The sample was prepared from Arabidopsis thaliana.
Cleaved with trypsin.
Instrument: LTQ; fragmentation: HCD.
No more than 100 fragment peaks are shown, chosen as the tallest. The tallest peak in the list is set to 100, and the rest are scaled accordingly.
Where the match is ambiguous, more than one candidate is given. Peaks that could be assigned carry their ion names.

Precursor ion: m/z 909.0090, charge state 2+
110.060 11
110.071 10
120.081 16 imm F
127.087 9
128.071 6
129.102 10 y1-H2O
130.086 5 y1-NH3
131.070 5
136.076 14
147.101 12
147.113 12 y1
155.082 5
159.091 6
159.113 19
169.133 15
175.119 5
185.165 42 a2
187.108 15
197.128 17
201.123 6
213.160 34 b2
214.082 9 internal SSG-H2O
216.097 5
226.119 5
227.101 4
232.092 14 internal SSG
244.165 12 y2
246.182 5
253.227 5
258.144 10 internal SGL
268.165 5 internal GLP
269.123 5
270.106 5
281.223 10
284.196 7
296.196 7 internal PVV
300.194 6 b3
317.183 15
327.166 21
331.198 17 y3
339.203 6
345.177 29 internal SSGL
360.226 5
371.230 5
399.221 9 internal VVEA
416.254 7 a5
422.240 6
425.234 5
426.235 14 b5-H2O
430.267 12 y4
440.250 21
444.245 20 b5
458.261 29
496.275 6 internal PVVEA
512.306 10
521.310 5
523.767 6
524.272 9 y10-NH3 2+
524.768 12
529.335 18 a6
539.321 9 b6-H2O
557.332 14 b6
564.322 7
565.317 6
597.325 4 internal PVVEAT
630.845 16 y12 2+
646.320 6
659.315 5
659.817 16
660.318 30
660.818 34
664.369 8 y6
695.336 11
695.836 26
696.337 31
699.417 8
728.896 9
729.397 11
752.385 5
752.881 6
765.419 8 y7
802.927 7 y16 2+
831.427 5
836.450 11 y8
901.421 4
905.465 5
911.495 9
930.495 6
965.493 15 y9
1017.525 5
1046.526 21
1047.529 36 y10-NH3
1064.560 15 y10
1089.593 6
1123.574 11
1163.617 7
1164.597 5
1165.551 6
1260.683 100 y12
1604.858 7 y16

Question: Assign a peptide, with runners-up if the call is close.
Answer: LVSSGLPVVEATSFVSPK, high

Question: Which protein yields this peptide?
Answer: Hydroxymethylglutaryl-CoA lyase, mitochondrial (HMGCL, O81027), residues 198 to 215; it is shared, with other genes numbering 5.

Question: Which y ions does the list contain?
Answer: y1, y2, y3, y4, y6, y7, y8, y9, y10, y12 and y16.

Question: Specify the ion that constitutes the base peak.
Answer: Identity of m/z 1260.683: y12 - the last 12 residues (PVVEATSFVSPK), charge 1+.

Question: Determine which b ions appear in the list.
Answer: b2, b3, b5 and b6.